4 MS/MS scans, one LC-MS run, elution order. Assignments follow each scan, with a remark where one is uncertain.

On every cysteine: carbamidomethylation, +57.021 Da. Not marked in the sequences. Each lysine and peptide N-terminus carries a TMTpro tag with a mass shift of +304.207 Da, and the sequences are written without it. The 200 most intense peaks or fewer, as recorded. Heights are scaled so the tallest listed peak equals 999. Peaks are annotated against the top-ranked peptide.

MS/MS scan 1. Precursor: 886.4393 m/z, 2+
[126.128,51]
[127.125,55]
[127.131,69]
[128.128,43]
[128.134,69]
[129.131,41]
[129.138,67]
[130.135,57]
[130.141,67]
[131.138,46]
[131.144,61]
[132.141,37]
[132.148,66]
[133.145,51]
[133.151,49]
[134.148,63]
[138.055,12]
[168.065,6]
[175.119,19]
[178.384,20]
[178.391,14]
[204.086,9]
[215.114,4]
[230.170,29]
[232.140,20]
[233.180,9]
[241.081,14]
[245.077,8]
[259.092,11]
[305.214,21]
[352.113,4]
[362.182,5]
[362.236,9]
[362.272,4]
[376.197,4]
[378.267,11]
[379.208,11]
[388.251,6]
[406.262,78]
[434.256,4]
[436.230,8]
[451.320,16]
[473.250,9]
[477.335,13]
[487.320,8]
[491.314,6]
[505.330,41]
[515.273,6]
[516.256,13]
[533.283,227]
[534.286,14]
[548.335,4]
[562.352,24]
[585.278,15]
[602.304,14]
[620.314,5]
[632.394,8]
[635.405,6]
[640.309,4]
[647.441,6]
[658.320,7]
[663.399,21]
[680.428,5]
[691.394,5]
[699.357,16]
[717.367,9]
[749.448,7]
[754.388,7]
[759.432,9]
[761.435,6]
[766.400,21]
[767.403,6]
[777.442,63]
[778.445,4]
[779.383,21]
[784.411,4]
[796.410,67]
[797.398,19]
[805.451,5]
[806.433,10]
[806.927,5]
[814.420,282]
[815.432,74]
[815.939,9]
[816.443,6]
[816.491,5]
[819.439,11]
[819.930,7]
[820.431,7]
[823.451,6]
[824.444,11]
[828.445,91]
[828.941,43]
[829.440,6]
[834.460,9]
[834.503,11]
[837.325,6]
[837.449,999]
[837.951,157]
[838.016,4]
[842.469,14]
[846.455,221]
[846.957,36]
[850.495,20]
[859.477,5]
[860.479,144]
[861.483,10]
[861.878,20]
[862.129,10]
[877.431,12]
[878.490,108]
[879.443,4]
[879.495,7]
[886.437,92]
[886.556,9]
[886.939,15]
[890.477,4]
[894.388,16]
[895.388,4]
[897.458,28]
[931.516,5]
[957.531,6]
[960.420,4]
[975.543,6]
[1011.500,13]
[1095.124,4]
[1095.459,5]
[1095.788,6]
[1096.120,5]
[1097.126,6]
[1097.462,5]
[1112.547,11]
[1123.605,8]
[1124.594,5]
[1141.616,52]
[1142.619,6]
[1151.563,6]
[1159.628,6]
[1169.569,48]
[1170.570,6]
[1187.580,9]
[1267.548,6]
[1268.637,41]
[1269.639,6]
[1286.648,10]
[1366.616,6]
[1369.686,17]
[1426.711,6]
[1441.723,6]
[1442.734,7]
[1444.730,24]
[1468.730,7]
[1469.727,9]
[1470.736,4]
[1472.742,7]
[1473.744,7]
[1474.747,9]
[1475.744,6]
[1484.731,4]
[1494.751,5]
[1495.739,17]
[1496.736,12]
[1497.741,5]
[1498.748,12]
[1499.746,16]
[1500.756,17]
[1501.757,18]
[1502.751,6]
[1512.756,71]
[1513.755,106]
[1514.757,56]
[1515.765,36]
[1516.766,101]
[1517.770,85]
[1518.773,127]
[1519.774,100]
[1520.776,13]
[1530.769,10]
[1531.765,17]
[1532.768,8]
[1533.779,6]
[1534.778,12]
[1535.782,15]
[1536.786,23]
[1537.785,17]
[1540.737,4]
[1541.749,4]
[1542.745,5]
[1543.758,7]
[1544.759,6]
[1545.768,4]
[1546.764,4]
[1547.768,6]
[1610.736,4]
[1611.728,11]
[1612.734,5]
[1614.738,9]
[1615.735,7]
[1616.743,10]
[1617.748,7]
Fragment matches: 837.449 precursor-98^2 | 533.283 y(5) | 837.951 precursor-98^2 13C | 860.479 b(6)-18 | 878.490 b(6) | 1513.755 a(12) 13C | 886.437 precursor^2 | 406.262 b(1) | 1512.756 a(12) | 128.134 tag reporter | 127.131 tag reporter | 129.138 tag reporter | 796.410 y(8)-98 | 130.141 tag reporter | 132.148 tag reporter | 134.148 tag reporter | 777.442 b(5) | 131.144 tag reporter | 130.135 tag reporter | 1514.757 a(12) 13C2 | 127.125 tag reporter | 1141.616 b(9)-98 | 126.128 tag reporter | 133.145 tag reporter | 133.151 tag reporter | 1169.569 y(12)-98 | 131.138 tag reporter | 128.128 tag reporter | 1268.637 y(13)-98 | 129.131 tag reporter | 505.330 b(2) | 132.141 tag reporter | 1515.765 a(12) 13C3 | 897.458 y(9)-98 | 562.352 b(3) | 663.399 b(4) | 305.214 tag ion | 850.495 a(6) | 232.140 y(2) | 175.119 y(1) | 699.357 y(7)-98 | 894.388 y(8) | 886.939 precursor^2 13C | 534.286 y(5) 13C | 602.304 y(6)-98 | 477.335 a(2) | 516.256 y(5)-17 | 1011.500 y(10)-98 | 877.431 precursor-18^2 | 1112.547 y(11)-98 | 379.208 y(3) | 378.267 a(1) | 861.483 b(6)-18 13C | 759.432 b(5)-18 | 487.320 b(2)-18 | 436.230 y(4) | 1543.758 b(12) 13C3 | 749.448 a(5) | 879.495 b(6) 13C | 1142.619 b(9)-98 13C | 635.405 a(4) | 1267.548 y(12) | 1366.616 y(13) | 1170.570 y(12)-98 13C | 957.531 b(7)-18 | 975.543 b(7) | 1269.639 y(13)-98 13C | 1542.745 b(12) 13C2 | 362.182 y(3)-17 | 1541.749 b(12) 13C | 778.445 b(5) 13C | 215.114 y(2)-17 | 895.388 y(8) 13C | 1540.737 b(12)
Peptide call: TVGTNTPPS(ph)PGFGR
Reliability: 0.98
Error: +0.8 ppm
Matched intensity: 63%
Residues the ladder does not order: P8-S9

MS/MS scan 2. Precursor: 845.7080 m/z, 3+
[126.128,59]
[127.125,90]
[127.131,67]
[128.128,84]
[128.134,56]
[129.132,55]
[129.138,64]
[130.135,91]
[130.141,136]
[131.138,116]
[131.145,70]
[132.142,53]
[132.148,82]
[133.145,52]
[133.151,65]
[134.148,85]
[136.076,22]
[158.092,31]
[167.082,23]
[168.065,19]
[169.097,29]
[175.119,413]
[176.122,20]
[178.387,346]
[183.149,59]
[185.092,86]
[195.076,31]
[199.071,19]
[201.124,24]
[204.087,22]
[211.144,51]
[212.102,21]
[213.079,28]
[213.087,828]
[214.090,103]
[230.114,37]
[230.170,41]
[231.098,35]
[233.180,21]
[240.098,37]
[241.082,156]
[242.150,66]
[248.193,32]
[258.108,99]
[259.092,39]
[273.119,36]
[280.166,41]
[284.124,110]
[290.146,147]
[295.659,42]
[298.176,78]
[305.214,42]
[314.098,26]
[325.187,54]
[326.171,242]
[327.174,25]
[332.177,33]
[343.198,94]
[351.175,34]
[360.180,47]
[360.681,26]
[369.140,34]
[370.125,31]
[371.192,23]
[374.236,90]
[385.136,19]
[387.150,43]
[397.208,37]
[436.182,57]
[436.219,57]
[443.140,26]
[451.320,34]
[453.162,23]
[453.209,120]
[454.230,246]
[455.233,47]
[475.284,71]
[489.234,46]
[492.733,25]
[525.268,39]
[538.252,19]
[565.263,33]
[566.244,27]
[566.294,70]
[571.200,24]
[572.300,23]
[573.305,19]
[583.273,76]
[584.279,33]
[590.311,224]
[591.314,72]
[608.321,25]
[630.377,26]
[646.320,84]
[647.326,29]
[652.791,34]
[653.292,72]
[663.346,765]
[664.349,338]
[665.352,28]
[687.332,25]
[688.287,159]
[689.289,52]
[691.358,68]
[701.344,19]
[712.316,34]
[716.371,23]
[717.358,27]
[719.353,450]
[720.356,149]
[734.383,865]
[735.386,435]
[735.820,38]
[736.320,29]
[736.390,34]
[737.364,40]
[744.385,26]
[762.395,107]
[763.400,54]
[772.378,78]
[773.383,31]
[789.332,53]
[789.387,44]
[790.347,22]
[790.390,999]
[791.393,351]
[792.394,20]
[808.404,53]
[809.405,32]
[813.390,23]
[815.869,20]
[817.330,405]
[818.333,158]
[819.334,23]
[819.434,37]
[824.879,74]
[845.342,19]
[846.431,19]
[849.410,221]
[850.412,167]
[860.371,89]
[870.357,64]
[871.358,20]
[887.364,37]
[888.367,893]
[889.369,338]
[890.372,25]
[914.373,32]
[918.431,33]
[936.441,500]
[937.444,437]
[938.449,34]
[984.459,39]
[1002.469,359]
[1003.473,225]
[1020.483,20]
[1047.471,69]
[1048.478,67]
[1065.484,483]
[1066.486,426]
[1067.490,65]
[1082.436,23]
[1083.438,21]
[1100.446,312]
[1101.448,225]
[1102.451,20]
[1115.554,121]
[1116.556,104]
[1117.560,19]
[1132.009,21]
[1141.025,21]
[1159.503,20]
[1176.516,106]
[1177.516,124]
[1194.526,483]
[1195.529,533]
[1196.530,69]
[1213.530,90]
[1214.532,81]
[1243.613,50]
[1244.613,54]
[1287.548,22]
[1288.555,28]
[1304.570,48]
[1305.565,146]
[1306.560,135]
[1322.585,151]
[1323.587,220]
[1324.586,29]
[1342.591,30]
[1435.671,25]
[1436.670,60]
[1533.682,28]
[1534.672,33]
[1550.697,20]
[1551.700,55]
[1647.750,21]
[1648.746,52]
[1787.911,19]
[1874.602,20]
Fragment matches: 790.390 b(5)-98 | 888.367 b(5) | 734.383 y(6) | 213.087 PD internal | 663.346 y(5) | 1195.529 b(8)-18 | 936.441 y(8) | 1065.484 y(9) | 1194.526 y(10) | 719.353 b(4)-98 | 937.444 y(8) 13C | 735.386 y(6) 13C | 1066.486 y(9) 13C | 175.119 y(1) | 817.330 b(4) | 1002.469 b(7)-98 | 791.393 b(5)-98 13C | 664.349 y(5) 13C | 889.369 b(5) 13C | 1100.446 b(7) | 454.230 PDLQ internal | 326.171 PDL internal | 1101.448 b(7) 13C | 1003.473 b(7)-98 13C | 590.311 b(3)-98 | 849.410 y(7) | 1323.587 b(9)-18 | 850.412 y(7) 13C | 688.287 b(3) | 818.333 b(4) 13C | 241.082 EE-18 internal | 1322.585 y(11) | 720.356 b(4)-98 13C | 290.146 y(2) | 1305.565 y(11)-17 | 130.141 tag reporter | 1306.560 y(11)-17 13C | 1177.516 y(10)-18 13C | 1115.554 b(8)-98 | 453.209 y(3) | 131.138 tag reporter | 284.124 APD internal | 1176.516 y(10)-18 | 1116.556 b(8)-98 13C | 214.090 PD internal 13C | 258.108 QE internal | 130.135 tag reporter | 127.125 tag reporter | 1213.530 b(8) | 860.371 a(5) | 185.092 PD-28 internal | 134.148 tag reporter | 128.128 tag reporter | 646.320 y(5)-17 | 132.148 tag reporter | 1214.532 b(8) 13C | 583.273 PDLQE internal | 591.314 b(3)-98 13C | 475.284 b(2)-98 | 566.294 y(4) | 131.145 tag reporter | 1047.471 y(9)-18 | 1196.530 b(8)-18 13C | 127.131 tag reporter | 1048.478 y(9)-18 13C | 242.150 LQ internal | 1067.490 y(9) 13C2 | 133.151 tag reporter | 129.138 tag reporter | 870.357 b(5)-18 | 126.128 tag reporter | 183.149 PL-28 internal | 436.182 y(3)-17 | 128.134 tag reporter | 129.132 tag reporter | 1244.613 b(9)-98 13C | 789.332 a(4) | 132.142 tag reporter | 133.145 tag reporter | 689.289 b(3) 13C | 211.144 PL internal | 1243.613 b(9)-98 | 1304.570 y(11)-18 | 455.233 PDLQ internal 13C | 489.234 PLYD internal | 387.150 QEE internal | 305.214 tag ion | 259.092 EE internal | 240.098 QE-18 internal | 397.208 APDL internal | 230.114 QE-28 internal | 273.119 y(2)-17 | 231.098 EE-28 internal | 938.449 y(8) 13C2 | 712.316 PDLQEE internal | 369.140 QEE-18 internal | 736.390 y(6) 13C2 | 652.791 y(11)-18^2 | 918.431 y(8)-18 | 332.177 y(5)^2 | 1534.672 y(13)-17 13C | 584.279 PDLQE internal 13C | 158.092 y(1)-17 | 1324.586 b(9)-18 13C | 647.326 y(5)-17 13C | 169.097 AP internal | 1533.682 y(13)-17 | 665.352 y(5) 13C2 | 717.358 y(6)-17 | 327.174 PDL internal 13C | 890.372 b(5) 13C2 | 1435.671 y(12) | 819.334 b(4) 13C2 | 1082.436 b(7)-18 | 371.192 LQE internal | 716.371 y(6)-18 | 790.347 a(4) 13C | 136.076 imm. Y | 1647.750 y(14) | 1083.438 b(7)-18 13C | 792.394 b(5)-98 13C2 | 871.358 b(5)-18 13C | 815.869 y(14)-17^2 | 1102.451 b(7) 13C2 | 1550.697 y(13) | 176.122 y(1) 13C | 1117.560 b(8)-98 13C2
Peptide call: S(ph)TDEAPDLQEESDAPLYDR
Reliability: 0.75
Could also be: ST(ph)DEAPDLQEESDAPLYDR, probability 0.25
Same sequence; the site is what is uncertain.

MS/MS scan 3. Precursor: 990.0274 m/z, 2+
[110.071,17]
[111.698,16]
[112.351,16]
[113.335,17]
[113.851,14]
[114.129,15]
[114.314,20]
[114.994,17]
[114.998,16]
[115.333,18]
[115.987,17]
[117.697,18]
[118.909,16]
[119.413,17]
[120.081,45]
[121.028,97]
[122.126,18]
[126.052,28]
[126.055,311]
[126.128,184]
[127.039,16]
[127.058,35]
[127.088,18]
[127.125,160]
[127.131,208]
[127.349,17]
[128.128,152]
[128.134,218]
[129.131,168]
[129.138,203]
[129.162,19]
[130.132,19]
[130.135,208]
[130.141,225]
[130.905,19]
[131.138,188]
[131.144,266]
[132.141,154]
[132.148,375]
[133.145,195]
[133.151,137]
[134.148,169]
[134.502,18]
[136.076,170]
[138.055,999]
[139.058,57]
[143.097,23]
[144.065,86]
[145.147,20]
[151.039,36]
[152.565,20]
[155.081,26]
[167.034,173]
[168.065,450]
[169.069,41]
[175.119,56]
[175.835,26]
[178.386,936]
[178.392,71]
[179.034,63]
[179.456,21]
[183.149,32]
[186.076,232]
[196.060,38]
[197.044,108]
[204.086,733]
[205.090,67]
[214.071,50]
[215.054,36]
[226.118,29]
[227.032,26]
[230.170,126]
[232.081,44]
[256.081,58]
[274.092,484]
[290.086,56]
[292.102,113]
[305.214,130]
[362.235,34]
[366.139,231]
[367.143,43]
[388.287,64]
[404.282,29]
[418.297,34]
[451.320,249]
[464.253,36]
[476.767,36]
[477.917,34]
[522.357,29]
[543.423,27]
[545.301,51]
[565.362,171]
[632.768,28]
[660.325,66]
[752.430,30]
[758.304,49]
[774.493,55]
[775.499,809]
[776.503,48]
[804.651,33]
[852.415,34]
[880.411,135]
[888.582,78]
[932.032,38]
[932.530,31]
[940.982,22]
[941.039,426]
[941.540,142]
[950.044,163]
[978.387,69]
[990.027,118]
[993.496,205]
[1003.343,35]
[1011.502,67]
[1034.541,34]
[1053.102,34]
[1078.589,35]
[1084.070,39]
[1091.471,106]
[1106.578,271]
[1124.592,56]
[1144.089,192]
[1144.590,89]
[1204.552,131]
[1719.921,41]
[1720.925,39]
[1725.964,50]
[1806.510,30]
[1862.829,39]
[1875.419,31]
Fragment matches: 775.499 y(4) | 941.039 precursor-98^2 | 132.148 tag reporter | 1106.578 b(8)-98 | 131.144 tag reporter | 451.320 y(1) | 130.141 tag reporter | 128.134 tag reporter | 127.131 tag reporter | 130.135 tag reporter | 993.496 b(7)-98 | 129.138 tag reporter | 133.145 tag reporter | 131.138 tag reporter | 126.128 tag reporter | 565.362 y(2) | 136.076 imm. Y | 134.148 tag reporter | 129.131 tag reporter | 127.125 tag reporter | 132.141 tag reporter | 128.128 tag reporter | 941.540 precursor-98^2 13C | 133.151 tag reporter | 880.411 b(6)-98 | 1204.552 b(8) | 305.214 tag ion | 990.027 precursor^2 | 1091.471 b(7) | 888.582 y(5) | 978.387 b(6) | 660.325 b(4)-98 | 545.301 b(3)-98 | 758.304 b(4) | 776.503 y(4) 13C | 362.235 b(1) | 130.132 tag reporter
Peptide call: GNS(ph)DGYIIPINK
Reliability: 0.99
Error: -1.0 ppm
Matched intensity: 45%
Residues the ladder does not order: N2-D4, G5-Y6, P9-I10

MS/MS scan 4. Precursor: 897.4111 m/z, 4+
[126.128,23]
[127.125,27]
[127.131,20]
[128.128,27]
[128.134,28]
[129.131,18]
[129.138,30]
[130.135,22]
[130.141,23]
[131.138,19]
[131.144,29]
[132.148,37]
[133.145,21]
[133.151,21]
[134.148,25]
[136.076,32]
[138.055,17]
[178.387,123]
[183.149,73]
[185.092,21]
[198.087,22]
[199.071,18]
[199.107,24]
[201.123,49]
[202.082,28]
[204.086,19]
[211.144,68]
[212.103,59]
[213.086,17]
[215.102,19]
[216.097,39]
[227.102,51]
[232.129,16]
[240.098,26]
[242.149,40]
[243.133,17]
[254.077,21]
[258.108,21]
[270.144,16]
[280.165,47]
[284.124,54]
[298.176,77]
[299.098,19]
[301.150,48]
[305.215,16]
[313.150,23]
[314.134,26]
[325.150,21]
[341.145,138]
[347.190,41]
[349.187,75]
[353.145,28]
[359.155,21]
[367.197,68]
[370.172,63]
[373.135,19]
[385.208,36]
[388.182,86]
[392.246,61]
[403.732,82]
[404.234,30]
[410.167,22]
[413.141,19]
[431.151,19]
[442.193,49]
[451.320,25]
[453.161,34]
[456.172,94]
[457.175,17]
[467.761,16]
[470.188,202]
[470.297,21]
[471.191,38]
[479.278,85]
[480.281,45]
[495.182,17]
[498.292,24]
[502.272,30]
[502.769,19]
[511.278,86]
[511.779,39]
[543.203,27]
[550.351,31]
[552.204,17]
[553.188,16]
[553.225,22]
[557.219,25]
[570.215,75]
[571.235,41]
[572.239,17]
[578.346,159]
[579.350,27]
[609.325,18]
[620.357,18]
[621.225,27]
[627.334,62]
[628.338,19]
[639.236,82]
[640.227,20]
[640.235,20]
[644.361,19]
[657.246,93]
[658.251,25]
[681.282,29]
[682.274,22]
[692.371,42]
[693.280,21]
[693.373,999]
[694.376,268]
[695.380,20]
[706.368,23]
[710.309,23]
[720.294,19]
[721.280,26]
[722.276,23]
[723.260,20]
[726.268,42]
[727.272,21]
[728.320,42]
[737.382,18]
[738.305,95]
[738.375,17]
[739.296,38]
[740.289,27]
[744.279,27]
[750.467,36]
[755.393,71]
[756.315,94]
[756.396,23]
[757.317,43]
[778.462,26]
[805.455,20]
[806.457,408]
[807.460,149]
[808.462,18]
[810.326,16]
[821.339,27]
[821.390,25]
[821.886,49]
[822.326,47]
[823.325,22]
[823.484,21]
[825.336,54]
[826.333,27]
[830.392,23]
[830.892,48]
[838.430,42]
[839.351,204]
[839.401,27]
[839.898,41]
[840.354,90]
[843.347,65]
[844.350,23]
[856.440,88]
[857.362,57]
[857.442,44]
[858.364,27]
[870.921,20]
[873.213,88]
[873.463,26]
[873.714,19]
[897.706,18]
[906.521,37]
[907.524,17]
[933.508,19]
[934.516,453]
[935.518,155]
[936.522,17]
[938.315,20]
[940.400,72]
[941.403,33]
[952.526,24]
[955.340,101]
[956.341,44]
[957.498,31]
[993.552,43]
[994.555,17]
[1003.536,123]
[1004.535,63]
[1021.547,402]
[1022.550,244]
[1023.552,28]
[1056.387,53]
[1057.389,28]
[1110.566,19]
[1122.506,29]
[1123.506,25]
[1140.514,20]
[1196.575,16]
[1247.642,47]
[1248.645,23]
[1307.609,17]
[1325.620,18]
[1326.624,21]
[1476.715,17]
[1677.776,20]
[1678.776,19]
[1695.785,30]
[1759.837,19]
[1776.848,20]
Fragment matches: 693.373 b(4) | 934.516 b(6) | 806.457 b(5) | 1021.547 b(7) | 694.376 b(4) 13C | 1022.550 b(7) 13C | 470.188 PNEE internal | 578.346 b(3) | 935.518 b(6) 13C | 807.460 b(5) 13C | 341.145 PNE internal | 1003.536 b(7)-18 | 955.340 y(8) | 456.172 PEGGD internal | 388.182 y(4)-98 | 479.278 b(2) | 298.176 PLS internal | 570.215 PEGGDN internal | 183.149 PL-28 internal | 211.144 PL internal | 1004.535 b(7)-18 13C | 627.334 PLSSIE internal | 392.246 b(1) | 212.103 PN internal | 857.362 y(8)-98 | 284.124 PEG internal | 1056.387 y(9) | 227.102 PE internal | 442.193 QSPE internal | 201.123 LS internal | 301.150 y(3)-98 | 1247.642 b(9) | 280.165 PLS-18 internal | 480.281 b(2) 13C | 956.341 y(8) 13C | 993.552 a(7) | 242.149 IQ internal | 216.097 QS internal | 471.191 PNEE internal 13C | 906.521 a(6) | 132.148 tag reporter | 385.208 PLSS internal | 550.351 a(3) | 129.138 tag reporter | 131.144 tag reporter | 202.082 NS internal | 1057.389 y(9) 13C | 1023.552 b(7) 13C2 | 128.134 tag reporter | 858.364 y(8)-98 13C | 127.125 tag reporter | 579.350 b(3) 13C | 128.128 tag reporter | 240.098 EQ-18 internal | 778.462 a(5) | 314.134 SPE internal | 134.148 tag reporter | 557.219 PNEES internal | 498.292 PLSSI internal | 199.107 TP internal | 126.128 tag reporter | 1248.645 b(9) 13C | 313.150 QSP internal | 130.141 tag reporter | 198.087 QS-18 internal | 130.135 tag reporter | 133.145 tag reporter | 258.108 EQ internal | 133.151 tag reporter | 359.155 EQT internal | 185.092 SP internal | 695.380 b(4) 13C2 | 938.315 y(8)-17 | 1677.776 b(14) | 1776.848 b(15) | 127.131 tag reporter | 628.338 PLSSIE internal 13C | 131.138 tag reporter | 1759.837 b(15)-17 | 215.102 y(2)-17 | 373.135 NEE internal | 1678.776 b(14) 13C | 129.131 tag reporter | 808.462 b(5) 13C2 | 457.175 PEGGD internal 13C | 994.555 a(7) 13C | 936.522 b(6) 13C2 | 907.524 a(6) 13C | 243.133 IE internal | 1476.715 b(12) | 305.215 tag ion | 232.129 y(2)
Peptide call: SSVDIQSPEGGDNSVPLSSIEQTPNEESS(ph)NV
Reliability: 0.70
Could also be: SSVDIQSPEGGDNSVPLSSIEQTPNEES(ph)SNV, probability 0.20; something unlisted, probability 0.10
Same sequence; the site is what is uncertain.

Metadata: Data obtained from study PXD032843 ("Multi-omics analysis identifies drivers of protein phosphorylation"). The sample originates from Mus musculus. The study asks which genetic factors drive protein phosphorylation across genetically diverse mice. Heart, kidney and liver from one male and one female mouse of each of 58 Collaborative Cross strains were profiled for proteins, phosphopeptides and transcripts. Phosphorylation QTL were mapped and mediation analysis identified kinases and other regulators. Each run is a TMT multiplex of many mice. Urea lysis, reduction/alkylation, Lys-C/trypsin digestion, TMT16plex (heart, kidney) or TMT11plex (liver) labelling with pooled reference channel, Fe-NTA phosphopeptide enrichment; nanoLC on Orbitrap Eclipse/Lumos, SPS-MS3, FAIMS. Sample details: strain: Collaborative Cross strains (mixed in multiplex); material: kidney; treatment: fasted 6 hours; extract: Fe-NTA phosphopeptide enrichment; multiplexed samples: male and female mice of 58 Collaborative Cross strains plus pooled reference. Proteins were digested with trypsin. The spectra were recorded with HCD fragmentation.